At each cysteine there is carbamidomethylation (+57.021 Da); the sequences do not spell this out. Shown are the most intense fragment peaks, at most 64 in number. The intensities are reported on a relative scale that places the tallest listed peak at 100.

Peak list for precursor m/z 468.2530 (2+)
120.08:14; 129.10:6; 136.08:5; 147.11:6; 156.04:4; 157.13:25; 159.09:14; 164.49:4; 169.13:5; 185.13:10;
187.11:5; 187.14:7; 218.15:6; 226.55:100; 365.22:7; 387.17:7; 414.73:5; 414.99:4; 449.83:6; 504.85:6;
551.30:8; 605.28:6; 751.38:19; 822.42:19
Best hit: IAAEWFAK
Confidence: 0.99
PTMs: none
Mass error: +0.2 ppm
Intensity explained: 47%
Cleavages seen: 6 of 7
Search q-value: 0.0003
Protein match: FAD/NAD-binding domain-containing protein (FOMPIDRAFT_161661, S8FBB3)
Protein positions: 52-59
Neutral mass: 934.491 Da
Stretches of unproven order: A3-E4
Assigned peaks: 147.11 = y1+, 218.15 = y2+, 365.22 = y3+, 551.30 = y4+, 751.38 = y6+, 822.42 = y7+, 185.13 = b2+, 129.10 = y1-H2O+, 157.13 = a2+, 387.17 = internal-AEW, 120.08 = imm(F), 159.09 = imm(W)

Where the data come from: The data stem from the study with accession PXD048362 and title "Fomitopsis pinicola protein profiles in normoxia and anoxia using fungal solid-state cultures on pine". The biological material was derived from Fomitopsis pinicola. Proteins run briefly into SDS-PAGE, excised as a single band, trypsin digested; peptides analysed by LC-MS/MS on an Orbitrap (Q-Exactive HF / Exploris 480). The proteins were cleaved with trypsin. Spectra were acquired on Orbitrap Exploris 480.